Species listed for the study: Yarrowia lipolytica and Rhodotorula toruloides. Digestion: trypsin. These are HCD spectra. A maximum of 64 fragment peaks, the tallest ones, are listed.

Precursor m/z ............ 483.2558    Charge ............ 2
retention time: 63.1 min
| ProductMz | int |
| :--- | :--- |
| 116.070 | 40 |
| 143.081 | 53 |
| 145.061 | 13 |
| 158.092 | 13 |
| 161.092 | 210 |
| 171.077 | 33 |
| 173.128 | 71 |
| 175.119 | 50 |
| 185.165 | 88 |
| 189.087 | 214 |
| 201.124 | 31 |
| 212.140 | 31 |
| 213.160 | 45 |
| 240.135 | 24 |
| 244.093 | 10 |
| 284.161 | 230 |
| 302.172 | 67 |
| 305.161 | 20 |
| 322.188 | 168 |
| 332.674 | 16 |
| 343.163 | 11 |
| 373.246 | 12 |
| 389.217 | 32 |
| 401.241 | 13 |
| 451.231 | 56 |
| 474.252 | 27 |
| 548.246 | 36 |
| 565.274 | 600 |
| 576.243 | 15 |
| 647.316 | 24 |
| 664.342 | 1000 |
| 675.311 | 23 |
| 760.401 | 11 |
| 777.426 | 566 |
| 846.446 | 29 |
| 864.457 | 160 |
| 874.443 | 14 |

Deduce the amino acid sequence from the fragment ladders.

The precursor at m/z 483.2558 with charge 2+ has a neutral mass of 964.497 Da.

Reading from the C-terminal end, the y series starts at water plus a proton (19.018):
y1 175.119: +156.101 = R
y2 322.188: +147.069 = F
y3 451.231: +129.043 = E
y4 565.274: +114.043 = N
y5 664.342: +99.068 = V
y6 777.426: +113.084 = L/I
y7 864.457: +87.031 = S
Last y ion to whole peptide (MH+): 101.05 = T

The b ladder begins at 1.007 (a proton) and is read from the N-terminus:
b2 189.087: +188.080 = a gap, perhaps G + M, or S + T
b3 302.172: +113.085 = L/I
b4 401.241: +99.069 = V

The assignment is TSIVNEFR, and calculation gives its mass as 964.498 Da. Telling L from I takes more than these masses.

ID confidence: very strong
Peak labels: 664.34 -> y_5, 565.27 -> y_4, 777.43 -> y_6, 284.16 -> b_3-18, 189.09 -> b_2, 161.09 -> a_2, 322.19 -> y_2, 864.46 -> y_7, 185.17 -> int. IV-28, 173.13 -> int. SI-28, 302.17 -> b_3, 451.23 -> y_3, 175.12 -> y_1, 213.16 -> int. IV, 548.25 -> y_4-17, 171.08 -> b_2-18, 389.22 -> y_6^2, 201.12 -> int. SI, 846.45 -> y_7-18, 474.25 -> prec-18^2, 647.32 -> y_5-17, 305.16 -> y_2-17, 332.67 -> y_5^2, 401.24 -> b_4, 158.09 -> y_1-17, 373.25 -> a_4, 760.40 -> y_6-17, 343.16 -> int. VNE, 244.09 -> int. NE